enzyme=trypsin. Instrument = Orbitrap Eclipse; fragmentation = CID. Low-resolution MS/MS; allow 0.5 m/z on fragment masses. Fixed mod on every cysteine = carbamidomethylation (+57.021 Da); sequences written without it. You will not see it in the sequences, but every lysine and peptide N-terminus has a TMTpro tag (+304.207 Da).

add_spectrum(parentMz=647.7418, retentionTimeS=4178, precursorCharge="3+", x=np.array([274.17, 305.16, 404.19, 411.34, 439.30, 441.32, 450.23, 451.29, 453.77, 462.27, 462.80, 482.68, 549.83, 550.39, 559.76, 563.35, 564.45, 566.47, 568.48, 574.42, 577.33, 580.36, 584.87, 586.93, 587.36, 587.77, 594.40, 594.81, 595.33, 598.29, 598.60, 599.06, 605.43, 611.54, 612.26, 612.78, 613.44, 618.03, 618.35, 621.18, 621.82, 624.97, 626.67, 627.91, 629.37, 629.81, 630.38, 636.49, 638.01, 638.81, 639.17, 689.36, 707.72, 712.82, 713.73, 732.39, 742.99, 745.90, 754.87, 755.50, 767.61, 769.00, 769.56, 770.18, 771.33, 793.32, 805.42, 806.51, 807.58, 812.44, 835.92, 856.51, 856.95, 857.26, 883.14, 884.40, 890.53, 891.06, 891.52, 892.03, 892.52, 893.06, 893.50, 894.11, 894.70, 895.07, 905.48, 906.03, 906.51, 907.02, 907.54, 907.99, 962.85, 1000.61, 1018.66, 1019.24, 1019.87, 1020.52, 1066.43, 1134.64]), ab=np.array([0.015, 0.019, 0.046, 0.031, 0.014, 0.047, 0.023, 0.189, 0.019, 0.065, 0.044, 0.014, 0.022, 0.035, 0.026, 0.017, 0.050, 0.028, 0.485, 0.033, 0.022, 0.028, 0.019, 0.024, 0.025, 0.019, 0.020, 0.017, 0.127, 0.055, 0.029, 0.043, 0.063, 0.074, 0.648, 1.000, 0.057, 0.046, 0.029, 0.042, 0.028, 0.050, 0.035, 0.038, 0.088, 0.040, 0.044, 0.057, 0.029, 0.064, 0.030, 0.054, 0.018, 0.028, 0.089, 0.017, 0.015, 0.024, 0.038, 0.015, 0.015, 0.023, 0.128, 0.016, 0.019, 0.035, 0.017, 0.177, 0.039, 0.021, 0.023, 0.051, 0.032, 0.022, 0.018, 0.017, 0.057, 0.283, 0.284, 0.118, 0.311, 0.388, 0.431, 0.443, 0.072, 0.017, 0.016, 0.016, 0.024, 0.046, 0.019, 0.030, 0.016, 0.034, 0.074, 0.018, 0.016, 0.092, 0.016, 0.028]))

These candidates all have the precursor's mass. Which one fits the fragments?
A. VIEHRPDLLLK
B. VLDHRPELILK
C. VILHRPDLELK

C, sequence VILHRPDLELK.

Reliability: secure, 99%
Assignments: 404.19 b1, 451.29 y1, 564.45 y2, 568.48 b7^2, 624.97 b8^2, 769.56 y10^2, 806.51 y4, 807.58 y4 13C, 1018.66 y6, 1020.52 b6